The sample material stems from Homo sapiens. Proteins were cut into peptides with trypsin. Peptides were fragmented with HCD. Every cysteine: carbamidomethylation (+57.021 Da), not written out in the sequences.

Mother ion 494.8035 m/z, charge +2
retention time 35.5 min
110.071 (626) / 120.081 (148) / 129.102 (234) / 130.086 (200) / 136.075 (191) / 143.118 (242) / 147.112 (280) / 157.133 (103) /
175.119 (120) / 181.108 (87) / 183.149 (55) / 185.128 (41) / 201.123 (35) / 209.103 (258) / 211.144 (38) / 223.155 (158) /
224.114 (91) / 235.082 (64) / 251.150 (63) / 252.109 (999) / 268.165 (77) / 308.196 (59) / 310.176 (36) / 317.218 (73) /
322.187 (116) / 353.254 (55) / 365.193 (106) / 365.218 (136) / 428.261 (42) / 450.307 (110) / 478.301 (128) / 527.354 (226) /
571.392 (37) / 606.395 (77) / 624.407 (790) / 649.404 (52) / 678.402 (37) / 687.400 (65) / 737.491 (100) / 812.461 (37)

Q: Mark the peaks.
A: y1+ at 147.112 | y3+ at 317.218 | y5+ at 527.354 | y6+ at 624.407 | y7+ at 737.491 | b2+ at 252.109 | b3+ at 365.193 | y1-H2O+ at 129.102 | y1-NH3+ at 130.086 | a2+ at 224.114 | int. IP-CO at 183.149 | int. IP at 211.144 | int. HI-CO at 223.155 | int. HI at 251.150 | int. PLG at 268.165 | int. IPP at 308.196 | int. PPLG at 365.218 | int. PPLGL at 478.301 | Imm-H at 110.071

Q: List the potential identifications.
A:
1) (+43.01)-AHIPPLGLK (prob. 99%)

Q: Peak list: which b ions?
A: b2 and b3.

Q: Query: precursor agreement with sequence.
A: Theoretical m/z 494.8006; mass error +6.0 ppm.

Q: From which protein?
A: Alpha-mannosidase 2 (MAN2A1, Q16706), residues 708 to 716.

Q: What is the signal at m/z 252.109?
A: The ion b2+ gives the peak at m/z 252.109; it corresponds to the first 2 residues (AH), charge 1+.